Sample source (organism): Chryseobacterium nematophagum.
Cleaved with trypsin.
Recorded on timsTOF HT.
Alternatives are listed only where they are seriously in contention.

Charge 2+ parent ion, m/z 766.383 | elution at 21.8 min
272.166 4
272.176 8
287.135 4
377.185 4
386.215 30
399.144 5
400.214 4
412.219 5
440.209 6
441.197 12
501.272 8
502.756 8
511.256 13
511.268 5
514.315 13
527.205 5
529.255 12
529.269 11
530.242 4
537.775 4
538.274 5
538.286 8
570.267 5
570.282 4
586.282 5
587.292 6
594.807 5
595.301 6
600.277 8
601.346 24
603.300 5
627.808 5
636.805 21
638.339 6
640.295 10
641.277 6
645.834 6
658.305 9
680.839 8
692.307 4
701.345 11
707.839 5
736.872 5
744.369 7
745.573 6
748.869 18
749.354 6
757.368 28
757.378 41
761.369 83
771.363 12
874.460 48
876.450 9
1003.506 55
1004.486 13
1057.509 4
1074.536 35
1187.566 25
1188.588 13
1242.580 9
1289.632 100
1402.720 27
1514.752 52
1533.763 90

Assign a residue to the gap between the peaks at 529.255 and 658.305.
Spacing 129.050 -> glutamate (E), residue mass 129.043.

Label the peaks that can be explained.
y2 +PR 272.176, y3 +N 386.215, y4 +K 514.315, y5 +S 601.346, y6 +C[+57.0215] 761.369, y7 +I 874.460, y8 +E 1003.506, y9 +A 1074.536, y9^2 537.775, y10 +N 1188.588, y11 +T 1289.632, y12 +L 1402.720, b5 529.255, b6 +E 658.305, y9-NH3 1057.509, y10-NH3^2 586.282, y11-NH3^2 636.805, b4-H2O 440.209, b4-NH3 441.197, b5-H2O 511.256, b6-H2O 640.295, b6-NH3 641.277, b11-H2O 1242.580, a5 501.272, precursor-H2O^2 757.378, internal-TNA 287.135, y9^2 isotope 538.274

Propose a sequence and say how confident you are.
ELTNAEIC[+57.0215]SKNPR (near certain)

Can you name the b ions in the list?
b5 and b6.

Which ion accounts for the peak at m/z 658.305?
m/z 658.305: b6, the first 6 residues (ELTNAE), charge 1+.

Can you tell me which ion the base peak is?
The peak at m/z 1289.632 belongs to y11, i.e. the last 11 residues (TNAEICSKNPR), charge 1+.

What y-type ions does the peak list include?
y2, y3, y4, y5, y6, y7, y8, y9, y10, y11 and y12.